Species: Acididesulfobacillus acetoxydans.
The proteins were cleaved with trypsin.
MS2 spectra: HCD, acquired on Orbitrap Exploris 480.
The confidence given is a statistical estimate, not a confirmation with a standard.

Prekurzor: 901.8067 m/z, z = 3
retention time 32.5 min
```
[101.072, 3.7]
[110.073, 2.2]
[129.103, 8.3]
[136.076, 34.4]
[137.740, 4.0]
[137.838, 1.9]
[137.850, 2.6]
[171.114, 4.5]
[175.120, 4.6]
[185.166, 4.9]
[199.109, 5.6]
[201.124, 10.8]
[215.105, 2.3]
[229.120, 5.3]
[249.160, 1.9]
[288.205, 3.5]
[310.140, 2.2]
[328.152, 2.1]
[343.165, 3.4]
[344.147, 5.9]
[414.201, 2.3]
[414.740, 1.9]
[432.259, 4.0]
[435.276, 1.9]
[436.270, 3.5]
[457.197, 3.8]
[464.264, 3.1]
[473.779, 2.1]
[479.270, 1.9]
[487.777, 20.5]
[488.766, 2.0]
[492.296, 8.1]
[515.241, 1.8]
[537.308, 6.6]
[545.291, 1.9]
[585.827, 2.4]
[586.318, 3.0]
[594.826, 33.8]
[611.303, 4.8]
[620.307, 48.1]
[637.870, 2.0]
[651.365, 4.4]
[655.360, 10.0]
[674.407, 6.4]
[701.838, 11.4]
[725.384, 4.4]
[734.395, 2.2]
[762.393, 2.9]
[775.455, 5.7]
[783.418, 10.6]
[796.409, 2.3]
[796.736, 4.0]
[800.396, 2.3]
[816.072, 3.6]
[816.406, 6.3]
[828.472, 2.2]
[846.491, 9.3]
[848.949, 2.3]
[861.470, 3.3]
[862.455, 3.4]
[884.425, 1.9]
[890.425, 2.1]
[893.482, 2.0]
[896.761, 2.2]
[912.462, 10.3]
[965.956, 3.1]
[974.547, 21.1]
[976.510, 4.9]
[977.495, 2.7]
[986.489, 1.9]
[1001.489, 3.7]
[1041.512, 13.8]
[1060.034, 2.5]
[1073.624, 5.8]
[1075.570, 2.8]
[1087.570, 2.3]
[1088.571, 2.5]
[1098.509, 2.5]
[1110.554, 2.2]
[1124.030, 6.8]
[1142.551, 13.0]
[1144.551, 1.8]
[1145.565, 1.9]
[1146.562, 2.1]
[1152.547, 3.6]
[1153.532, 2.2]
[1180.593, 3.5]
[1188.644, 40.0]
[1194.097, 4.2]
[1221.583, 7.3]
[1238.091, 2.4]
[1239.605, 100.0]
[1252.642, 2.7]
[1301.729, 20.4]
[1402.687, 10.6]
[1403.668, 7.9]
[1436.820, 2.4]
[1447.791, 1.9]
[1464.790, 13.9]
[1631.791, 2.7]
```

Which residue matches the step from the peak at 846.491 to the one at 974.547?
Between the peaks lies a gap of 128.056, matching glutamine (Q), for which the residue mass is 128.059.

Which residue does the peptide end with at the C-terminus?
Arginine, symbol R.

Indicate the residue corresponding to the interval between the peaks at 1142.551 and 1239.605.
The gap comes to 97.054. The residue that fits is proline (P), residue mass 97.053.

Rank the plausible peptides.
LVNHPLTAQVDLYPTEEQYGFLR
Confidence: 99%

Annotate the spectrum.
101.07 [imm(Q)], 110.07 [imm(H)], 136.08 [imm(Y)], 171.11 [internal PT-CO], 175.12 [y1], 185.17 [a2], 199.11 [internal PT], 201.12 [internal DL-CO], 215.11 [internal VD], 229.12 [internal DL], 288.21 [y2], 310.14 [internal PTE-H2O], 328.15 [internal PTE], 343.17 [internal QVD], 414.20 [internal AQVD], 414.74 [b8-H2O++], 435.28 [y3], 436.27 [a4], 457.20 [internal PTEE], 464.26 [b4], 479.27 [b9-NH3++], 487.78 [b9++], 492.30 [y4], 537.31 [b10++], 585.83 [b11-H2O++], 586.32 [b11-NH3++], 594.83 [b11++], 611.30 [y10-H2O++], 620.31 [y10++], 651.37 [b12++], 655.36 [y5], 674.41 [b6], 701.84 [y11++], 775.46 [b7], 783.42 [y6], 828.47 [b8-H2O], 846.49 [b8], 912.46 [y7], 974.55 [b9], 1041.51 [y8], 1073.62 [b10], 1142.55 [y9], 1180.59 [y20-NH3++], 1188.64 [b11], 1221.58 [y10-H2O], 1239.61 [y10], 1301.73 [b12], 1402.69 [y11], 1464.79 [b13]

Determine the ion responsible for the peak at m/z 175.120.
The peak at m/z 175.120 is assigned to y1, which represents the last residue (R), charge 1+.

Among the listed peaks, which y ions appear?
y1, y2, y3, y4, y5, y6, y7, y8, y9, y10 and y11.

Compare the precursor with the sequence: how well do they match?
Error +10.3 ppm vs. calculated m/z 901.7974.